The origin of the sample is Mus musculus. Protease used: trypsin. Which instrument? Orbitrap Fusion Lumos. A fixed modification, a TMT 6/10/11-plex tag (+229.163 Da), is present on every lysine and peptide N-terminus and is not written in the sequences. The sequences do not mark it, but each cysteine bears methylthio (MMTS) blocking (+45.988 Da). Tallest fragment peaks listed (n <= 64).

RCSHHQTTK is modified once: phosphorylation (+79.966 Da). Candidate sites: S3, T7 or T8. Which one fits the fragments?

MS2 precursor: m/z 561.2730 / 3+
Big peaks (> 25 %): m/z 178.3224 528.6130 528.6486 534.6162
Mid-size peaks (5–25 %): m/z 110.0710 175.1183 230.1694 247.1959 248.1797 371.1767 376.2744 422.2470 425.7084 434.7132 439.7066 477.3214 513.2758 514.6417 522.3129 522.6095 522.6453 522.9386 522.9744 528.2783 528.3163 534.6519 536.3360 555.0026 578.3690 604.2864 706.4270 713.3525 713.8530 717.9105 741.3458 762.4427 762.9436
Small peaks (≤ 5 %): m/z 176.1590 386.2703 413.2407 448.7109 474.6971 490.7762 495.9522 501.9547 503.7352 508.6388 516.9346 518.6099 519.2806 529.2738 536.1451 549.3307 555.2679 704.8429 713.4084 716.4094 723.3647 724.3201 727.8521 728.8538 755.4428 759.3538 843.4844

The modification is assigned to S3: RCS(ph)HHQTTK. S3, not T7, is consistent with y5²⁺ at 422.2470, y3 at 578.3690 and y4 at 706.4270. The evidence from y5²⁺ at 422.2470, y3 at 578.3690 and y4 at 706.4270 fits S3 and not T8.

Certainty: 99%
Annotation: 110.0710 imm H, 230.1694 whole tag, 371.1767 b4-H3PO4²⁺, 376.2744 y1, 386.2703 b1, 413.2407 y5-H2O²⁺, 422.2470 y5²⁺, 439.7066 b5-H3PO4²⁺, 477.3214 y2, 490.7762 y6²⁺, 503.7352 b6-H3PO4²⁺, 528.6130 prec-H3PO4³⁺, 555.2679 prec-H2O³⁺, 578.3690 y3, 604.2864 b3-H3PO4, 706.4270 y4, 741.3458 b4-H3PO4, 843.4844 y5